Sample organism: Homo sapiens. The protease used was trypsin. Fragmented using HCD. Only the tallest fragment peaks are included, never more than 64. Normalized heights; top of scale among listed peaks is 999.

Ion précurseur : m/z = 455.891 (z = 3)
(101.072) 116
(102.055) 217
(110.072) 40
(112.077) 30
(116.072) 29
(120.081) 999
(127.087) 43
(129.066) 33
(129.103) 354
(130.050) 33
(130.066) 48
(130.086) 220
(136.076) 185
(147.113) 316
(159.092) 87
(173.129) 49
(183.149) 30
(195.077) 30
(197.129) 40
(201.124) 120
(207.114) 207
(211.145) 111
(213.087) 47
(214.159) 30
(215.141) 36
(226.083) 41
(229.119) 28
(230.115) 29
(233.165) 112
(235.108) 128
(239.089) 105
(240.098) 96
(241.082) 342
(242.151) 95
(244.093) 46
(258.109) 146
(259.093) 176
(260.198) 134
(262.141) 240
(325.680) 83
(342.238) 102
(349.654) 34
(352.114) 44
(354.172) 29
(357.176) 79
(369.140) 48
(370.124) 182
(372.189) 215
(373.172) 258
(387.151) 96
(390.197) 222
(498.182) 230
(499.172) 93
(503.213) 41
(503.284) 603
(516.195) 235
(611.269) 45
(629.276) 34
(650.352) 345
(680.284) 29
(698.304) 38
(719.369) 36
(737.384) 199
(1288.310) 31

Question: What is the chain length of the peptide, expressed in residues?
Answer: Its length is 11 residues.

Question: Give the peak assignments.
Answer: a1 at 101.072, immonium E at 102.055, immonium F at 120.081, y1-H2O at 129.103, y1-NH3 at 130.086, y1 at 147.113, LS-CO internal at 173.129, LS internal at 201.124, SF-CO internal at 207.114, a2 at 230.115, SF internal at 235.108, b2-H2O at 240.098, b2-NH3 at 241.082, LQ internal at 242.151, QD internal at 244.093, b2 at 258.109, EE internal at 259.093, y2 at 262.141, y5++ at 325.680, LQD internal at 357.176, b3-H2O at 369.140, b3-NH3 at 370.124, y3-H2O at 372.189, y3-NH3 at 373.172, b3 at 387.151, y3 at 390.197, b4-H2O at 498.182, b4-NH3 at 499.172, y4 at 503.284, b4 at 516.195, b5-H2O at 611.269, b5 at 629.276, y5 at 650.352, b6-H2O at 698.304, y6-H2O at 719.369, y6 at 737.384

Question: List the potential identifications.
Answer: QEEELSFLQDK
Confidence: confident